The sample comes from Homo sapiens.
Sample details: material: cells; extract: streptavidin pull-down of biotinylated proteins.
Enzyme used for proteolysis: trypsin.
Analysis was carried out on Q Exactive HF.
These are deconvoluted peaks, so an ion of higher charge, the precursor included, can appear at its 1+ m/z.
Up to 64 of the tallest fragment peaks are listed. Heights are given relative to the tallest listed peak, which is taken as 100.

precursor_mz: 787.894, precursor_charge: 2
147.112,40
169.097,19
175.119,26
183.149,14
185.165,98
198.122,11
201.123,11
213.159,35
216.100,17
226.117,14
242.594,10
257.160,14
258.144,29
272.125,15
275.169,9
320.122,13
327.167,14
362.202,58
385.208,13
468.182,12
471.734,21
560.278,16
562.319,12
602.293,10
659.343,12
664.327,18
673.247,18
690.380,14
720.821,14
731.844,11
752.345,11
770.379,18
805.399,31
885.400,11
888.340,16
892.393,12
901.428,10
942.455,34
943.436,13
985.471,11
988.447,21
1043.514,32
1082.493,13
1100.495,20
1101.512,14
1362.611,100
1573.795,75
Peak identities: y1 147.112 | y2 275.169 | y3 362.202 | y5 562.319 | y6 690.380 | y7 805.399 | y8 942.455 | y8++ 471.734 | y9 1043.514 | y12 1362.611 | b2 213.159 | b4 385.208 | b7 770.379 | b8 885.400 | b10 1100.495 | y2-H2O 257.160 | y2-NH3 258.144 | b10-H2O 1082.493 | a2 185.165 | int(SI) 201.123 | int(VGD) 272.125 | int(GDF) 320.122 | int(HDQS) 468.182
Putative peptide: LVGDFTHDQSISQK
Reliability: 0.99
Other possibilities: -
Modified residues: none | Backbone bonds with an ion: 11 of 13 | Protein: Nuclear pore complex protein Nup205 (NUP205, Q92621) | Species: Homo sapiens | Order not shown by the fragments: L1-V2, G3-D4